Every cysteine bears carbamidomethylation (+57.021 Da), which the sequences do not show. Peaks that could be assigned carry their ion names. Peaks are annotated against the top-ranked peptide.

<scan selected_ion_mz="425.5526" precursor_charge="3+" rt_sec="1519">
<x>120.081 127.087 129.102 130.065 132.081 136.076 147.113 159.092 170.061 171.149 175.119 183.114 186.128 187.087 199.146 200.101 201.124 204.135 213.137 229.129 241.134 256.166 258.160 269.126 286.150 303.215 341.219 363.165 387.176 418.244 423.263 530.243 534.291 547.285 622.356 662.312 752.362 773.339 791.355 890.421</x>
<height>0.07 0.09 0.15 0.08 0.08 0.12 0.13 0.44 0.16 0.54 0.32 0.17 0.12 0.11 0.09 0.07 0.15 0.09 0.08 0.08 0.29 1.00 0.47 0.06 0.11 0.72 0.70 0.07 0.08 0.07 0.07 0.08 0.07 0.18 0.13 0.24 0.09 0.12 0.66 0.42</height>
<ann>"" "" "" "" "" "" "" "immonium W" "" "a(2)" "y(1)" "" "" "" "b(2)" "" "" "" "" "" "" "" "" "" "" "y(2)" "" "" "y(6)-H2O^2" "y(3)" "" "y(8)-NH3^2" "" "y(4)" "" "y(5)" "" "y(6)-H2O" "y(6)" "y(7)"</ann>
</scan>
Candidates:
* VVWVEDEDKR (99%)
Mods: none; Calculated mass: 1273.6303 Da; Share of listed intensity explained: 45%; Backbone bonds with an ion: 8 of 9; Precursor neutral mass: 1273.636 Da; Order not shown by the fragments: none

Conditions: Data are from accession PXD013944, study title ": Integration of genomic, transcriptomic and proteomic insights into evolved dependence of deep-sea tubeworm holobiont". The sample: organism: Paraescarpia echinospica with endosymbiont; material: trophosome; setting: deep-sea cold seep. Enzyme used for proteolysis: trypsin. Acquired on LTQ Orbitrap.